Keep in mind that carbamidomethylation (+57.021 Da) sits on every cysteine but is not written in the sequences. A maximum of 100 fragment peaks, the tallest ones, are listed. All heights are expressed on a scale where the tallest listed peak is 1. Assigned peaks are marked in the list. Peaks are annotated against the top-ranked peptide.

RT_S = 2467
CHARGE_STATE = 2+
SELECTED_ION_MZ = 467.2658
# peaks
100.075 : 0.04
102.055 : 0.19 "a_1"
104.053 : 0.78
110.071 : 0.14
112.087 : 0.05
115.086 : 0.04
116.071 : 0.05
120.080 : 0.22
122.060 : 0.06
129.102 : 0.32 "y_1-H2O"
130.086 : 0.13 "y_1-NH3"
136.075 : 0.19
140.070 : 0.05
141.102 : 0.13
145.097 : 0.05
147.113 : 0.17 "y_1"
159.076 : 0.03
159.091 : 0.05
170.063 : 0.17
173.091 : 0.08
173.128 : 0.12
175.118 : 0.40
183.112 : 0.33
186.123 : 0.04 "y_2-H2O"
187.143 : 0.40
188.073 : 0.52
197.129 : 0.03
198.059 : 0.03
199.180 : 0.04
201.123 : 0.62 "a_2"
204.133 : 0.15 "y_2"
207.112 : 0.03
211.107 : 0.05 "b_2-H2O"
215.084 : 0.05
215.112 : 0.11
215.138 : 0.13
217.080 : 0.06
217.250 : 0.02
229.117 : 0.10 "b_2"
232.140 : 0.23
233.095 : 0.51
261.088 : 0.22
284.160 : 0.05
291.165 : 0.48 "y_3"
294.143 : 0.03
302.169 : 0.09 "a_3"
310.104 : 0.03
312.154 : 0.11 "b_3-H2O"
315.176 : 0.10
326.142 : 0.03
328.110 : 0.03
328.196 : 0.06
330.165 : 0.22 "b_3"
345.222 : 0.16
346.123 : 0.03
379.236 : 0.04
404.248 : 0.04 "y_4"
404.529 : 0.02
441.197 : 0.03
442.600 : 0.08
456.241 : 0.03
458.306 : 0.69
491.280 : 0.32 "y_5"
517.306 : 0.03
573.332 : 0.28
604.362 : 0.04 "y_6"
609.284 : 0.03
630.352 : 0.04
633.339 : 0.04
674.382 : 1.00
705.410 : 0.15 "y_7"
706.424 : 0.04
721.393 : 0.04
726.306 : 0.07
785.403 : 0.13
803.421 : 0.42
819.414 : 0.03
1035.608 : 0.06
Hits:
1. EVTLSISGK: 99%
Modifications: none
Molecular formula: C40H72N10O15
Precursor mass error: -0.9 ppm
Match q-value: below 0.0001
Protein: Peptide chain release factor 1 (prfA, A0AA87NP85)
Residues: 160-168
Precursor neutral mass: 932.517 Da
Order not fixed by the main ion series: E1-V2
Probable co-eluting peptide: METDLIGR/2 at m/z 467.74, with y_1 175.118 | y_2 232.140 | b_2 261.088 | y_3 345.222 | y_4 458.306 | y_5 573.332 | y_6 674.382 | y_7 803.421

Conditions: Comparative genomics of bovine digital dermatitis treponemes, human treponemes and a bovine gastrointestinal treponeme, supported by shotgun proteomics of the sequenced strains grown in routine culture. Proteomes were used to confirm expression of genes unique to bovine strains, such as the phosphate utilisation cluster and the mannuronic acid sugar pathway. Sample details: material: cell pellet. The digesting enzyme was trypsin. Source instrument: Q Exactive.